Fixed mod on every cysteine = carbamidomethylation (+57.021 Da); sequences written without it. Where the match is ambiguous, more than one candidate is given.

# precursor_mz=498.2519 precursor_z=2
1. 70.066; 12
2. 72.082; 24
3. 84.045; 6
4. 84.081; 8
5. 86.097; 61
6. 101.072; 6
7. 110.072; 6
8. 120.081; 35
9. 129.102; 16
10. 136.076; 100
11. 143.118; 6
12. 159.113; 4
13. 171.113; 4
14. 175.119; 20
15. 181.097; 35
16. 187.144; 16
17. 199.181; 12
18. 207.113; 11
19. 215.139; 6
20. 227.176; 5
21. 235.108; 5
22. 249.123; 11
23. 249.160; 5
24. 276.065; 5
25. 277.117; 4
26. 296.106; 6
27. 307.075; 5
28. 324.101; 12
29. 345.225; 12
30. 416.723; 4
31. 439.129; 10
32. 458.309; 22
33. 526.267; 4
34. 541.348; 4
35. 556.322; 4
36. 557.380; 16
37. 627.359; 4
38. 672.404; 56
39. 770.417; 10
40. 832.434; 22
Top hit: YCDVLAVR (confidence 0.99)
Share of listed intensity explained: 62% | Bonds covered: 6 of 7 | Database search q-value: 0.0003 | Precursor neutral mass: 994.489 Da | Order taken from the database: A6-V7
Annotated peaks: 72.082 = V immonium | 86.097 = L/I immonium | 136.076 = Y immonium | 143.118 = internal AV-CO | 171.113 = internal AV | 175.119 = y1 | 276.065 = internal CD | 296.106 = a2 | 324.101 = b2 | 345.225 = y3 | 416.723 = y7^2 | 439.129 = b3 | 458.309 = y4 | 557.380 = y5 | 672.404 = y6 | 832.434 = y7

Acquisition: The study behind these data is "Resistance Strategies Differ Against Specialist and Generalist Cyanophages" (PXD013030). The peptides result from digestion with trypsin. Instrument: Q Exactive (fragmentation by HCD).